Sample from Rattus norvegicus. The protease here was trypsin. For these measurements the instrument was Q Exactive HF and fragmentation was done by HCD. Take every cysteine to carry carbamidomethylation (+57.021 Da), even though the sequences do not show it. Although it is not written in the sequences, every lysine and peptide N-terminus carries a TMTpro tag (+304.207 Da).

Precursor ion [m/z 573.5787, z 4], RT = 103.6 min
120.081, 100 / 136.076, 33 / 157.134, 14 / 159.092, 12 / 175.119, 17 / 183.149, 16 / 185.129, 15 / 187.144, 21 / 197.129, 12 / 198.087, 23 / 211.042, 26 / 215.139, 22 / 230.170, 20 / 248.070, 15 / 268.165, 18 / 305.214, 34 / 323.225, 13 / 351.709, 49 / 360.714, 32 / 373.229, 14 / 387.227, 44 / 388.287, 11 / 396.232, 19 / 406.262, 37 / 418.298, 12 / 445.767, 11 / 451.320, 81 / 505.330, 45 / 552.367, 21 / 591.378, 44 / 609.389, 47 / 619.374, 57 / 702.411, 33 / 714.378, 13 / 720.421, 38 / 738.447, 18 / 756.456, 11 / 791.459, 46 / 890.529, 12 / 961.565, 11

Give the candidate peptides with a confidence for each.
TVNTAVALTLSCFGTK 0.99

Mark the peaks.
imm F (120.081), y1 (451.320), b3 (619.374), y3 (609.389), b5 (791.459), b2 (505.330), a3 (591.378), b4 (720.421), b1 (406.262), intact tag (305.214), b4-H2O (702.411), int LT (215.139), int LT-CO (187.144), y2 (552.367), y4-H2O (738.447), int SC (248.070), int AL (185.129), int AL-CO (157.134), int LT-H2O (197.129), b6 (890.529), b7 (961.565), y4 (756.456)

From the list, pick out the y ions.
y1, y2, y3 and y4.

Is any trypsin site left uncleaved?
No missed cleavages.